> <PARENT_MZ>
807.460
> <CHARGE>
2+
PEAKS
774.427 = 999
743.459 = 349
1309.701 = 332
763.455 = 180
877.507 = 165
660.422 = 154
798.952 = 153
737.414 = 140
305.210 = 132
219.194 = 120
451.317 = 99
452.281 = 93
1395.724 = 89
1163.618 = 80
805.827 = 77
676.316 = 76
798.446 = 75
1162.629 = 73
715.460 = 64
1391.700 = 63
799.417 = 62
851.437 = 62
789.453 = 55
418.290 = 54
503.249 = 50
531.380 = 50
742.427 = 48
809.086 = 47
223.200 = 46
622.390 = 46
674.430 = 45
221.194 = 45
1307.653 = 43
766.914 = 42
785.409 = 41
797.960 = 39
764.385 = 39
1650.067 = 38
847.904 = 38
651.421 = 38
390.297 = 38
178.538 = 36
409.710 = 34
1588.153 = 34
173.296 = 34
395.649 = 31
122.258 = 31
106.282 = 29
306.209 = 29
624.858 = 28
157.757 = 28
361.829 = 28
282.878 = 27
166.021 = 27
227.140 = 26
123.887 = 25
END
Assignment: [iTRAQ8plex]-FGLDNPSQK[iTRAQ8plex] (confidence 95%)
Formula: C58[13C]14H116N18[15N]2O21
Theoretical neutral mass: 1612.9034 Da
Cleavages seen: 5 of 8
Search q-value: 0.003
Organism: Phaeodactylum tricornutum
Peak annotations: y4 at 763.455, y5 at 877.507, parent-NH3++ at 798.952, b4 at 737.414, whole tag at 305.210, y1 at 451.317, b1 at 452.281, b8 at 1163.618, parent-H2O++ at 798.446, y8 at 1162.629, b3 at 622.390

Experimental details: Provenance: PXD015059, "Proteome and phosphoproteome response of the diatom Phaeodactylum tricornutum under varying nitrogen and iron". The sample derives from Phaeodactylum tricornutum. Conditions of this sample: material: cells. The proteins were cleaved with trypsin. Instrument: LTQ Orbitrap Velos.